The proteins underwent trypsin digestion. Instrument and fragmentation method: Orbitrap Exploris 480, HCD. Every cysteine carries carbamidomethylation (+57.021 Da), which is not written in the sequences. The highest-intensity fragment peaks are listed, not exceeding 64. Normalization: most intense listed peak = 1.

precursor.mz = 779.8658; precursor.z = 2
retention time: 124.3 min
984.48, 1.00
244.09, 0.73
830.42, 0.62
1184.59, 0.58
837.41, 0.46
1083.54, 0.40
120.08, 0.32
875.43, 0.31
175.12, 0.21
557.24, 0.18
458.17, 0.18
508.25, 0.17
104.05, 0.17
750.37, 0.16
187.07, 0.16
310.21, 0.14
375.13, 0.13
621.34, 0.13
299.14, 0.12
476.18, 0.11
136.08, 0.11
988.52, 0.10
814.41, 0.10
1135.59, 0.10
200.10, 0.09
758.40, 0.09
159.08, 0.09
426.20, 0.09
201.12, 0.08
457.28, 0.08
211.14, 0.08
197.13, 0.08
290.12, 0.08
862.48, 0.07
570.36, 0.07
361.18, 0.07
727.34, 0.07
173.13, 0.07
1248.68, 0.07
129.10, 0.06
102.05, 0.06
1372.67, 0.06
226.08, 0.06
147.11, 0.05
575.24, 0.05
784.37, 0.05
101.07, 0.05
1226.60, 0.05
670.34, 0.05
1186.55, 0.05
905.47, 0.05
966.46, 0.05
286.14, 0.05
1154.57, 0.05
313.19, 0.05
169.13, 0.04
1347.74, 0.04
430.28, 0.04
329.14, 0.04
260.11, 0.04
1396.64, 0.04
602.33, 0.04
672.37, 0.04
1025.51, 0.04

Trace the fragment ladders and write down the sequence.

The precursor at m/z 779.8658 with charge 2+ has a neutral mass of 1557.717 Da.

Series: y; read from: C-terminus; start: water plus a proton (19.018):
y1 175.12: +156.10 = R
y? 361.18: +186.06 = a gap (could be W, or A + D, or E + G, in either order)
y? 508.25: +147.07 = F
y? 621.34: +113.09 = L/I
y? 750.37: +129.03 = E
y? 837.41: +87.04 = S
y? 984.48: +147.07 = F
y? 1083.54: +99.06 = V
y? 1184.59: +101.05 = T
The whole peptide (MH+) lies 374.13 above the last y ion, matching residues left unassigned

b ladder (N-terminus first), start = proton (1.007):
b? 187.07: +186.06 = a gap (could be W, or A + D, or E + G, in either order)
b? 244.09: +57.02 = G
b? 375.13: +131.04 = M
b? 476.18: +101.05 = T
b? 575.24: +99.06 = V

Together the steps give <gap 186.06>GMTVFSELF<gap 186.06>R, with each open stretch written as its mass. L is written for L/I.

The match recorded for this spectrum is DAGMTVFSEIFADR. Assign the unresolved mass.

The gap of 186.06 is DA, calculated 186.064.
The gap of 186.06 is AD, calculated 186.064.
Peptide mass: 1557.713 Da (calculated).

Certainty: 99%
Peak annotations:
y8 984.48
b3 244.09
y10 1184.59
y7 837.41
y9 1083.54
F immonium 120.08
y1 175.12
b6-18 557.24
b5-18 458.17
y4 508.25
M immonium 104.05
y6 750.37
b2 187.07
b4 375.13
y5 621.34
b5 476.18
a2 159.08
internal-TV 201.12
internal-GMT 290.12
y3 361.18
internal-TV-28 173.13
E immonium 102.05
b3-18 226.08
b6 575.24
y8-18 966.46
internal-AGM 260.11
Likely also present: IPVLFLPGDVFANR (2+, m/z 779.45): b2 211.14, b3 310.21, b5 570.36, y8 875.43, y9 988.52, y10 1135.59, y11 1248.68, y12 1347.74